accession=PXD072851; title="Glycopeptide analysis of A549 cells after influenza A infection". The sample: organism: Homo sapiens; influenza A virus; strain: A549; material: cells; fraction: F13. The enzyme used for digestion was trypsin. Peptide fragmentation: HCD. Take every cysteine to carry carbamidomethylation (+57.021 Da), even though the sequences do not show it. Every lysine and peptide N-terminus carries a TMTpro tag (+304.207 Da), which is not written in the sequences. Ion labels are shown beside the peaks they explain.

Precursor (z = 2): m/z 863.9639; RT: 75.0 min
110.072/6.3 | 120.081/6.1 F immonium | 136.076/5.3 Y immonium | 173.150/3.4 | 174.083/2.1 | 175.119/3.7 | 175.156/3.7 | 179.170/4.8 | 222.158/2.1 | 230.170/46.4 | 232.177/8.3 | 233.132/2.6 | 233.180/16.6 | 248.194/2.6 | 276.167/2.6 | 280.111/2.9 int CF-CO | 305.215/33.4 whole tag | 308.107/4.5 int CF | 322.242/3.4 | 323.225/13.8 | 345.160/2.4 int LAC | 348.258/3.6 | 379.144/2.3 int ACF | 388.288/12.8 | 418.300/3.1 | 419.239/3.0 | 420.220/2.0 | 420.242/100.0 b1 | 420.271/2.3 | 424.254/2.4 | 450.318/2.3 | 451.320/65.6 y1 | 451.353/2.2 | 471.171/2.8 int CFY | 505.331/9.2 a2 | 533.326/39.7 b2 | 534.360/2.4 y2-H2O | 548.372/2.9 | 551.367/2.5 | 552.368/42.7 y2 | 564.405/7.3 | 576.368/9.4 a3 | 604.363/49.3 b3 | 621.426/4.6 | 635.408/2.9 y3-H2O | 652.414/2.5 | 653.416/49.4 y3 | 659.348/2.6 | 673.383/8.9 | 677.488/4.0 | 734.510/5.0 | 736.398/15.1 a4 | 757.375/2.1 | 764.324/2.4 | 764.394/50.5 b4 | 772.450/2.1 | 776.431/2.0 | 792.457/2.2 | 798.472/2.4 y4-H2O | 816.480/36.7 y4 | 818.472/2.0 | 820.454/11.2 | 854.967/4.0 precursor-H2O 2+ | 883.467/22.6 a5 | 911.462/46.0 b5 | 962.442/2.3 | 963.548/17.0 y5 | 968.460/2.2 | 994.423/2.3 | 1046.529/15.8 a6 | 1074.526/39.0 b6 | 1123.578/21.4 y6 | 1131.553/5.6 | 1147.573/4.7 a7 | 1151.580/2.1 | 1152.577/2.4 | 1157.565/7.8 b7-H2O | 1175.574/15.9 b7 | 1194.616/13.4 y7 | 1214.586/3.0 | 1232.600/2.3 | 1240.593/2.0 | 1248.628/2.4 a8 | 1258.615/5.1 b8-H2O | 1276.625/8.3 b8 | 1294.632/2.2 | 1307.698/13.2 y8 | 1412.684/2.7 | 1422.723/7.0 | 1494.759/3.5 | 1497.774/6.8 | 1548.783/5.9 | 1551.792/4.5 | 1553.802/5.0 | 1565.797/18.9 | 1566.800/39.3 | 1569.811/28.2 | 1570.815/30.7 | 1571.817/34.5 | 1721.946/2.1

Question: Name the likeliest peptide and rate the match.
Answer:
  DLACFYTTK, probability 90%